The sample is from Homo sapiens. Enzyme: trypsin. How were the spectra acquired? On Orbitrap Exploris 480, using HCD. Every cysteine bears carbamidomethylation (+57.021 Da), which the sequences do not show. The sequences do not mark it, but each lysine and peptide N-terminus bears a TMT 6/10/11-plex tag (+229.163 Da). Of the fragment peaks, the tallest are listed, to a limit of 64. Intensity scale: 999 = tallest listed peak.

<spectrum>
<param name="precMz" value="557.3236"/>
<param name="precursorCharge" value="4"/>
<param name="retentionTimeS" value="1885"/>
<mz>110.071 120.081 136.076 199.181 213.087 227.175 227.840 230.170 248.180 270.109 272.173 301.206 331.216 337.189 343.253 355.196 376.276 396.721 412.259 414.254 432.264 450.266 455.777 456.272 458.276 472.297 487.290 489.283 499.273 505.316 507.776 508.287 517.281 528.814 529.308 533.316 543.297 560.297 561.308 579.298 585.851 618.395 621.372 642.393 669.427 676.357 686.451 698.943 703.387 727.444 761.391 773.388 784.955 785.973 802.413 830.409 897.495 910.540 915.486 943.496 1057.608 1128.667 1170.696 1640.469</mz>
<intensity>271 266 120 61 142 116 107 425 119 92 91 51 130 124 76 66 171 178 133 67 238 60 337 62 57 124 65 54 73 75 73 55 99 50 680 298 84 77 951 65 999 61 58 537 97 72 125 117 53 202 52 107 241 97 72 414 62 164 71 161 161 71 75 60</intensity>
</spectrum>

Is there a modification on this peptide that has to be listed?
Yes. To be listed: deamidation on N5.

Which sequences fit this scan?
TTEPN[Deamidated]GLILFSHGKPR
Certainty: 98%

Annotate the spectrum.
110.071 is H immonium; 120.081 is F immonium; 199.181 is internal LI-CO; 213.087 is internal PN[Deamidated]; 227.175 is internal LI; 230.170 is cleaved tag; 270.109 is internal PN[Deamidated]G; 272.173 is y2; 331.216 is b1; 412.259 is y5^2; 414.254 is b2-H2O; 432.264 is b2; 455.777 is y6^2; 529.308 is y7^2; 533.316 is a3; 543.297 is b3-H2O; 561.308 is b3; 585.851 is y8^2; 642.393 is y9^2; 669.427 is y4-NH3; 686.451 is y4; 698.943 is y10^2; 727.444 is y11^2; 773.388 is b5; 784.955 is y12^2; 802.413 is a6; 830.409 is b6; 910.540 is y6; 943.496 is b7; 1057.608 is y7; 1170.696 is y8

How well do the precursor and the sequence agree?
Using the theoretical m/z of 557.3216, one obtains an error of +3.5 ppm.

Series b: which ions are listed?
b1, b2, b3, b5, b6 and b7.

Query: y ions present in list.
y2, y4, y5, y6, y7, y8, y9, y10, y11 and y12.